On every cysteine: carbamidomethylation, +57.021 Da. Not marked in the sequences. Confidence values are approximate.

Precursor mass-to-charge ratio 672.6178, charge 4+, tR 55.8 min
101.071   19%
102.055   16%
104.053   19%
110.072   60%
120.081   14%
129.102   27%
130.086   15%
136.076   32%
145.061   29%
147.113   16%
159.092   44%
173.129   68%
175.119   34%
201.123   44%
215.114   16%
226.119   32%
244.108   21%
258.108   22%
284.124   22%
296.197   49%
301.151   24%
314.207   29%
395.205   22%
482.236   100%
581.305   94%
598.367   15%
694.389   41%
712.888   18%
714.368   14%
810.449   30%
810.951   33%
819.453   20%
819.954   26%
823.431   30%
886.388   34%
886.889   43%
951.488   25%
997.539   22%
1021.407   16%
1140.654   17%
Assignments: y_1 +R 175.12, y_3 +YG 395.21, y_4 +S 482.24, y_5 +V 581.31, y_6 +L 694.39, y_7 +E 823.43, y_8 +Q 951.49, b_2 +LS 201.12, b_3 +L 314.21, b_10 1140.65, b_15++ 819.45, b_18++ +VQE 997.54, y_2-NH3 215.11, b_3-H2O 296.20, b_15-H2O++ 810.45, a_2 173.13, int. PQ 226.12, int. QE 258.11, int. PEG 284.12, int. PQHHLT 714.37, imm. Q 101.07, imm. E 102.06, imm. H 110.07, imm. Y 136.08, b_15-H2O++ isotope 810.95, b_15++ isotope 819.95
Suggested sequence: LSLLPQHHLTPEGITVQELVSYGR [probable]
Mods: none | Chemical formula: C121H195N33O36 | Theoretical neutral mass: 2686.4442 Da | Precursor error: -0.8 ppm | Explained intensity: 73% | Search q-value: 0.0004 | Source protein: Fe(3+) dicitrate transport ATP-binding protein FecE (fecE, P15031) | Residues: 78-101 | Organism: Escherichia coli | Order not shown by the fragments: L1-S2, L4-T10, P11-T15, Y22-G23

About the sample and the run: Species: Escherichia coli. Recorded for this sample: strain: K-12 BW25113; material: cell lysate (soluble high molecular weight proteome); treatment: crosslinked with disuccinimidyl suberate; extract: SEC fractions pooled, SCX and hSAX fractionation; fraction: SCX 18, hSAX 10. Digestion enzyme: trypsin. MS instrument: Q Exactive.